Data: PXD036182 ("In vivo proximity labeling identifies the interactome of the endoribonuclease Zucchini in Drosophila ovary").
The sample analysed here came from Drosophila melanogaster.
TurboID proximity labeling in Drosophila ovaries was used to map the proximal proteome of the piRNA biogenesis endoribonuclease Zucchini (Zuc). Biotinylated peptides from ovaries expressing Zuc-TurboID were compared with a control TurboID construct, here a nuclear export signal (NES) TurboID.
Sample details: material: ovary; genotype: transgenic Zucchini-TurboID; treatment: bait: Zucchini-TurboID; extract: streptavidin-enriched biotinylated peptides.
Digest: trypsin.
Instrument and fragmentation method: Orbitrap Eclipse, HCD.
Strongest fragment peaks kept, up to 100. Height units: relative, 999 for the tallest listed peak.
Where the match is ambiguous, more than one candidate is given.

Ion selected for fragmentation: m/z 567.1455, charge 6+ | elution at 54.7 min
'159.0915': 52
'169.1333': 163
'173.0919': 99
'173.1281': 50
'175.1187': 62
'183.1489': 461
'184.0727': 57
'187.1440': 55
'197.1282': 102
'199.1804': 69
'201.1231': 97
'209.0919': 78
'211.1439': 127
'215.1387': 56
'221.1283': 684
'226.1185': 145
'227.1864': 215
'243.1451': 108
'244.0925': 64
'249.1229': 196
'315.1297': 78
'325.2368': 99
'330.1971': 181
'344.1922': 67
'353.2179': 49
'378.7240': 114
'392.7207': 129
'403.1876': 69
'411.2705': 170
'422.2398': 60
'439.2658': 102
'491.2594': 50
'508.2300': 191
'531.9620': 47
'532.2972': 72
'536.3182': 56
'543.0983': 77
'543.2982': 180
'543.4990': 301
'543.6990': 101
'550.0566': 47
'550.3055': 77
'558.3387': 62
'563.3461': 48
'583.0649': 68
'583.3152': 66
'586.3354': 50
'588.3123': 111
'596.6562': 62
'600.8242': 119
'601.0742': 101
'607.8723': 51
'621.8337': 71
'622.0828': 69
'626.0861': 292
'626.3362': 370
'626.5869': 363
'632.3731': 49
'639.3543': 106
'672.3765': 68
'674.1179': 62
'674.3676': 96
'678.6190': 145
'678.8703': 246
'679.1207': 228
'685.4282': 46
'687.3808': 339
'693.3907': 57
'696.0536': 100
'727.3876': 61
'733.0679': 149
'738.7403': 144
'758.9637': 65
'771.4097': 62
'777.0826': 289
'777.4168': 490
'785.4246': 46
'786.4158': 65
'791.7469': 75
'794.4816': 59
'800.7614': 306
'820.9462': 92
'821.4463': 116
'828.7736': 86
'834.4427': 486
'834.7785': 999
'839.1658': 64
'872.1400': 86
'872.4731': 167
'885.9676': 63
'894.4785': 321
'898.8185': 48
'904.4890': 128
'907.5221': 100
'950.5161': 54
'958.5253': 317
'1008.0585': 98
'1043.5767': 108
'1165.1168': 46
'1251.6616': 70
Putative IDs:
* TFNKPVPITADQAVKFANYFLSRRSVQTAK	secure, 99%
Chemical formula: C155H245N43O43; Theoretical neutral mass: 3396.8306 Da; Bonds covered: 16 of 29; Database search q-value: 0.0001; Protein's organism: Drosophila melanogaster; Observed mass: 3396.829 Da
Peak annotations:
y2-NH3+ 201.1231
a2+ 221.1283
b2+ 249.1229
internal-ADQ 315.1297
b6++ 344.1922
b7++ 392.7207
internal-NKPV 439.2658
b4+ 491.2594
y29^6 550.3055
b5+ 588.3123
y15+++ 596.6562
y16+++ 639.3543
y17+++ 672.3765
b6+ 687.3808
y18+++ 696.0536
y19+++ 738.7403
y20+++ 777.0826
y20+++ isotope 777.4168
y13++ 785.4246
y21+++ 800.7614
y14++ 820.9462
y14++ isotope 821.4463
y22+++ 834.4427
y22+++ isotope 834.7785
y23+++ 872.1400
y23+++ isotope 872.4731
y15-NH3++ 885.9676
y15++ 894.4785
y24+++ 904.4890
y16++ 958.5253
y17++ 1008.0585
y18++ 1043.5767
y20++ 1165.1168